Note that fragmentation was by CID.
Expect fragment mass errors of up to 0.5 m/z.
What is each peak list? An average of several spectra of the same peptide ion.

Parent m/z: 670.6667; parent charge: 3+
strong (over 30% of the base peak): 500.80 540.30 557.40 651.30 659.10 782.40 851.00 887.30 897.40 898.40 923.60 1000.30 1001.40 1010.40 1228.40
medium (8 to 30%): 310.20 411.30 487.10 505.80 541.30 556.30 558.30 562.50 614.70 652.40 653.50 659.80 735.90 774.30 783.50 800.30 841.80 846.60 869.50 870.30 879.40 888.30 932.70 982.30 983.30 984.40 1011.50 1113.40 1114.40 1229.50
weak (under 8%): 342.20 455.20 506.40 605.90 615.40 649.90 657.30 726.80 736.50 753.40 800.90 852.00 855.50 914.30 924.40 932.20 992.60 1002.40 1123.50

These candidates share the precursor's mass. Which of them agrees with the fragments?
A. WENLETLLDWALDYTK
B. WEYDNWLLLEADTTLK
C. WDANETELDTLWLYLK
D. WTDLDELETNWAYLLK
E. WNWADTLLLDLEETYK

Option E: WNWADTLLLDLEETYK. Count of matched b and y ions: 5 for A, 0 for B, 2 for C, 1 for D and 18 for E.

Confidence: 99%
Interpreted peaks: 310.20 (y2), 411.30 (y3), 487.10 (b3), 500.80 (b8²⁺), 505.80 (y8²⁺), 540.30 (y4), 541.30 (y4 iso1), 557.40 (b9²⁺), 562.50 (y9²⁺), 605.90 (b10-H2O²⁺), 614.70 (b10²⁺), 735.90 (b12²⁺), 753.40 (y13-H2O²⁺), 774.30 (b6), 782.40 (y6), 783.50 (y6 iso1), 800.30 (b13²⁺), 841.80 (b14-H2O²⁺), 846.60 (y14-H2O²⁺), 851.00 (b14²⁺), 855.50 (y14²⁺), 869.50 (b7-H2O), 870.30 (b7-NH3), 879.40 (y7-H2O), 887.30 (b7), 888.30 (b7 iso1), 897.40 (y7), 898.40 (y7 iso1), 923.60 (b15-H2O²⁺), 932.70 (b15²⁺), 1000.30 (b8), 1001.40 (b8 iso1), 1010.40 (y8), 1011.50 (y8 iso1), 1113.40 (b9), 1114.40 (b9 iso1), 1123.50 (y9), 1228.40 (b10), 1229.50 (b10 iso1)